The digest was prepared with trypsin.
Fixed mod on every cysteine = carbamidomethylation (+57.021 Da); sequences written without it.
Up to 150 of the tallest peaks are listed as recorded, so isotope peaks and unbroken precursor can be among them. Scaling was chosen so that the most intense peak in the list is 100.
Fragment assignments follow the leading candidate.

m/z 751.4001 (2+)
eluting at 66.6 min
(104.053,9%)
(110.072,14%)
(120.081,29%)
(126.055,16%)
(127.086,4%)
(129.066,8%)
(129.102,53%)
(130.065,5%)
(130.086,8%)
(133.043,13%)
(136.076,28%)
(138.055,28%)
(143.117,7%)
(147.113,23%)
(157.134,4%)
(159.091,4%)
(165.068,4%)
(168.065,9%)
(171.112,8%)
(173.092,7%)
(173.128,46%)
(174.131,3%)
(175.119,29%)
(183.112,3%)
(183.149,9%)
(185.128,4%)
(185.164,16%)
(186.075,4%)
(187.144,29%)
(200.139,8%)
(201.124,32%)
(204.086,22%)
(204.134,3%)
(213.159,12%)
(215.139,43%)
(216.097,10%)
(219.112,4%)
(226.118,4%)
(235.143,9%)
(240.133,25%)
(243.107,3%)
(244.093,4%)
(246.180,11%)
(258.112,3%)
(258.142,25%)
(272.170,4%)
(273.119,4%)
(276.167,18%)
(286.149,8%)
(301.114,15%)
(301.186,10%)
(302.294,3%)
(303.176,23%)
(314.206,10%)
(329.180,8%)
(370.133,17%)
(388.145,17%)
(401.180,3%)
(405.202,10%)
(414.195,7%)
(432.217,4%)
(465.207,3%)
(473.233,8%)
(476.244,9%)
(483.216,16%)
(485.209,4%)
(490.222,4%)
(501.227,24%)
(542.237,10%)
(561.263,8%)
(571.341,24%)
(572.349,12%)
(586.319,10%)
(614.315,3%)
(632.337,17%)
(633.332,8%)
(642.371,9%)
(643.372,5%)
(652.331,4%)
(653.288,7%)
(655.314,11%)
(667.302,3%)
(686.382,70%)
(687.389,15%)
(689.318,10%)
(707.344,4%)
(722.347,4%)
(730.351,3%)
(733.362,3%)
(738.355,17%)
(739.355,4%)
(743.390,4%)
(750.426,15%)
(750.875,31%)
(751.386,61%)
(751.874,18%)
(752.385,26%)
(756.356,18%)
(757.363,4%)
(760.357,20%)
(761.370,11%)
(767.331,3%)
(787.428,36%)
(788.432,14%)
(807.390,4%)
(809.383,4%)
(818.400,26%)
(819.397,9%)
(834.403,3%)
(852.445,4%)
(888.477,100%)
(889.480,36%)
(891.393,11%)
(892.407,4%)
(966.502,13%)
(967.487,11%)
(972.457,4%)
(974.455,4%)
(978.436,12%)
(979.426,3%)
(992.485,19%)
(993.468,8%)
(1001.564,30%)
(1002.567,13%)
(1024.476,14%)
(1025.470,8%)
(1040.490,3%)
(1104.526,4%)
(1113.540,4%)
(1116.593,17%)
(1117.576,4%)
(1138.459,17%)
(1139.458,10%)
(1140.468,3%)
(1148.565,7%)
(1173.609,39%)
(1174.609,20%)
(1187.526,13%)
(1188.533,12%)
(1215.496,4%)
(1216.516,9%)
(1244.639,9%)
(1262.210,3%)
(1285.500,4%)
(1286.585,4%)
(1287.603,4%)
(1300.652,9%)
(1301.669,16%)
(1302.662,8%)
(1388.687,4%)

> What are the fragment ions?
175.119 -> y1 +R, 276.167 -> y2 +T, 405.202 -> y3 +E, 476.244 -> y4 +A, 686.382 -> y6 +PI, 787.428 -> y7 +T, 888.477 -> y8 +T, 1001.564 -> y9 +I, 1116.593 -> y10 +D, 1173.609 -> y11 +G, 1244.639 -> y12 +A, 1301.669 -> y13 +G, 1388.687 -> y14 +S, 201.124 -> b2 +IS, 258.142 -> b3 +G, 329.180 -> b4 +A, 501.227 -> b6 +GD, 614.315 -> b7 +I, 183.112 -> b2-H2O, 240.133 -> b3-H2O, 483.216 -> b6-H2O, 173.128 -> a2, 301.186 -> a4, 473.233 -> a6, 586.319 -> a7, 216.097 -> SGA internal, 244.093 -> AGD internal, 273.119 -> SGAG internal, 301.114 -> GAGD internal, 174.131 -> a2 isotope, 687.389 -> y6 isotope, 788.432 -> y7 isotope, 889.480 -> y8 isotope, 1002.567 -> y9 isotope, 1174.609 -> y11 isotope, 1302.662 -> y13 isotope

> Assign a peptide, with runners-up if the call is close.
- ISGAGDITTPIAETR (99%)

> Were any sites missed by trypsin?
No missed sites.

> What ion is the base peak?
m/z 888.477 represents y8, namely the last 8 residues (TTPIAETR), charge 1+.

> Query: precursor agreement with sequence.
Theoretical m/z = 751.3965, thus error = +4.8 ppm.